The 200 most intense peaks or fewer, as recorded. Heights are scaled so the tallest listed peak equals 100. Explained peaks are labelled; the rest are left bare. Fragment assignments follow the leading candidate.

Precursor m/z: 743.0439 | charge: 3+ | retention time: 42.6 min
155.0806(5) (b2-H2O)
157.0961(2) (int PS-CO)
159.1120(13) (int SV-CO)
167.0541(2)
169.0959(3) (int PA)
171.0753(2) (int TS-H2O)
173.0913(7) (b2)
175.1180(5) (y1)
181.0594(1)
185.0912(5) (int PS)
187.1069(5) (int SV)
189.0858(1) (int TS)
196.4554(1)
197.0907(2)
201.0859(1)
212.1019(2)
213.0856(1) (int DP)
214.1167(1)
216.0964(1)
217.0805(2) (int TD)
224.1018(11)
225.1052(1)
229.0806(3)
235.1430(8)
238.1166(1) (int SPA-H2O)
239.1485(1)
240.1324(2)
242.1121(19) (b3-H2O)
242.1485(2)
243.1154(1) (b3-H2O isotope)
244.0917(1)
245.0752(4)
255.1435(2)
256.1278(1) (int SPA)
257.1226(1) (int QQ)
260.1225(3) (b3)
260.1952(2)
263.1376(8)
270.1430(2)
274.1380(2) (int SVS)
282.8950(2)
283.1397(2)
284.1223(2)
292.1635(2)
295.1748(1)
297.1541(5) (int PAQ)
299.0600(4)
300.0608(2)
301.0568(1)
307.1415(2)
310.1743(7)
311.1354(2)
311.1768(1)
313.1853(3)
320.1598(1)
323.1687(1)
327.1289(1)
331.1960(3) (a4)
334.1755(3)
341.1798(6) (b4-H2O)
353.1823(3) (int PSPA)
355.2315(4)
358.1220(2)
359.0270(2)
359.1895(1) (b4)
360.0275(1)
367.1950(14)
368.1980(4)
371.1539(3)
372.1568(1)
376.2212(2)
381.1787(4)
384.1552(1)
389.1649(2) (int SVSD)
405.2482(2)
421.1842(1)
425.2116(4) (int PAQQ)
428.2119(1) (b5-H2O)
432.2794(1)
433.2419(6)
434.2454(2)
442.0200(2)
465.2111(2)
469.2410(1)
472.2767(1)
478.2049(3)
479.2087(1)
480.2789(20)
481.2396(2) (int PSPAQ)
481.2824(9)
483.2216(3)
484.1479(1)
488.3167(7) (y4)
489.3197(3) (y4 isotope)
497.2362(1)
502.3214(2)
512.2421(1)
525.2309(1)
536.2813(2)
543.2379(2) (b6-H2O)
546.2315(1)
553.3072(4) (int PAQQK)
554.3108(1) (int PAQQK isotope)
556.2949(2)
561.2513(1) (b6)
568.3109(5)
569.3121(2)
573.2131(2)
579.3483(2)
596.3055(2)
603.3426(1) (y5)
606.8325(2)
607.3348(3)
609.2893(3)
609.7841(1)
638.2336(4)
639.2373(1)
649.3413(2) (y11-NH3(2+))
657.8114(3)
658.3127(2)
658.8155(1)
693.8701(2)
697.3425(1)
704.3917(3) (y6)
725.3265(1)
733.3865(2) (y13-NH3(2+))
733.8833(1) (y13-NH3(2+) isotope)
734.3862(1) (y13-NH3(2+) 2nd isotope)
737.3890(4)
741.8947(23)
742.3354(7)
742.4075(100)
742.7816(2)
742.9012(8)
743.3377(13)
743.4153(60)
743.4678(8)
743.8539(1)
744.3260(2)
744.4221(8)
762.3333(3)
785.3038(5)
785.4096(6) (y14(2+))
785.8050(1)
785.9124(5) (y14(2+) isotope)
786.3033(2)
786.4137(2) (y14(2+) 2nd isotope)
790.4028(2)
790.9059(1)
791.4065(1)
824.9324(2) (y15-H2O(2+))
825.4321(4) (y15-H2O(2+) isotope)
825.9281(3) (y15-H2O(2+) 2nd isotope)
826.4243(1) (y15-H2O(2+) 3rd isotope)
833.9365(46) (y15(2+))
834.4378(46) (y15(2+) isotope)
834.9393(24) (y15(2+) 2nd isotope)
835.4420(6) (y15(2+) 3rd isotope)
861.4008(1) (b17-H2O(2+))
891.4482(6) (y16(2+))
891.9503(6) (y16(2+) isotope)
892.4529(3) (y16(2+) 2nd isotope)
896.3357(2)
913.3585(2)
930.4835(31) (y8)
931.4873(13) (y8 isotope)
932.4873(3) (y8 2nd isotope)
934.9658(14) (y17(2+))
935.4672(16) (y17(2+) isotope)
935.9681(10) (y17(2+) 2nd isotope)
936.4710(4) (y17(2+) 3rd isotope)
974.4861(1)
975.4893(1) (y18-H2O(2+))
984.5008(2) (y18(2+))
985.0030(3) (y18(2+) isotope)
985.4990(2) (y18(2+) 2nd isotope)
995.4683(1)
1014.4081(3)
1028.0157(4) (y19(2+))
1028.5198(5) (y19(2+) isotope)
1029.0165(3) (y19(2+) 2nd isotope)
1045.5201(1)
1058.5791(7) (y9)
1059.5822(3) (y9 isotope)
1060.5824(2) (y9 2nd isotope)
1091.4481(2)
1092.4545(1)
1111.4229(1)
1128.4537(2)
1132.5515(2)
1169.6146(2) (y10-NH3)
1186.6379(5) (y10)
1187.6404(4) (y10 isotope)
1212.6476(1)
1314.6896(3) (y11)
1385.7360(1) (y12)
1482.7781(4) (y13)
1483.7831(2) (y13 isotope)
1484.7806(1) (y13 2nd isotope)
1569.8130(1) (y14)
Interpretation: ATSVSDPSPAQQKPETDTVLR
P(correct): 0.99
Alternative assignments: -
Calculated monoisotopic mass: 2226.1128 Da
Mass error: -1.3 ppm
Protein match: Extended synaptotagmin 1 (ESYT1, A0A671Y6R8)
Location: 911-931
Neutral mass: 2226.110 Da

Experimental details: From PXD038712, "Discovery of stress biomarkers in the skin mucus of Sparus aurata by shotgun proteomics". Sample from Sparus aurata. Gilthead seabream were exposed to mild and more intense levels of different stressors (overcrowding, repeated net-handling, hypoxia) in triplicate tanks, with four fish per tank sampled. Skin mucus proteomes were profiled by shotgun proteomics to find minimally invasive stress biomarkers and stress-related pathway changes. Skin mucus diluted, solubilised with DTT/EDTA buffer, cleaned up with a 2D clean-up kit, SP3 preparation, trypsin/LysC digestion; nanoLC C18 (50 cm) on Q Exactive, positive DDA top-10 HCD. The sample: material: skin mucus; treatment: hypoxia. The protease used was trypsin. Source instrument: Q Exactive.